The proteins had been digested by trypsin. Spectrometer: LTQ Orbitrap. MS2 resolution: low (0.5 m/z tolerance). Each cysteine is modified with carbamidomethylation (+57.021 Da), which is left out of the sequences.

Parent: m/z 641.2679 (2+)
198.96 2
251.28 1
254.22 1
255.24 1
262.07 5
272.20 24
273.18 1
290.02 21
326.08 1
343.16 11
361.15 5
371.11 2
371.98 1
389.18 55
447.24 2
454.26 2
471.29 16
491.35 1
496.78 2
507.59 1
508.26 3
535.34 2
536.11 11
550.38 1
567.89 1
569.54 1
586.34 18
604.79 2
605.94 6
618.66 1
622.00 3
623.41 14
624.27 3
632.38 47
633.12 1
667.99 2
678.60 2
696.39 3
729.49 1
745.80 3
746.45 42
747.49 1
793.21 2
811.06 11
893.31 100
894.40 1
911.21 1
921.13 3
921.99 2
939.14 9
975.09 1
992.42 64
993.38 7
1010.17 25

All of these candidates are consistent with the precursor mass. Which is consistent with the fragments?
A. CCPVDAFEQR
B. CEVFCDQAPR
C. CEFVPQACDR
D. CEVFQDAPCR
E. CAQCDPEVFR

B, CEVFCDQAPR. Matches (b and y ions) = 2 for A, 16 for B, 6 for C, 9 for D and 2 for E.

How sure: 0.99
Peak annotations:
893.31  y7
992.42  y8
389.18  b3
632.38  precursor-H2O++
746.45  y6
1010.17  b8
272.20  y2
290.02  b2
586.34  y5
471.29  y4
343.16  y3
536.11  b4
811.06  b6
939.14  b7
262.07  a2
361.15  a3
696.39  b5
508.26  a4
921.13  b7-H2O
447.24  y7++
921.99  b7-H2O isotope
747.49  y6 isotope
894.40  y7 isotope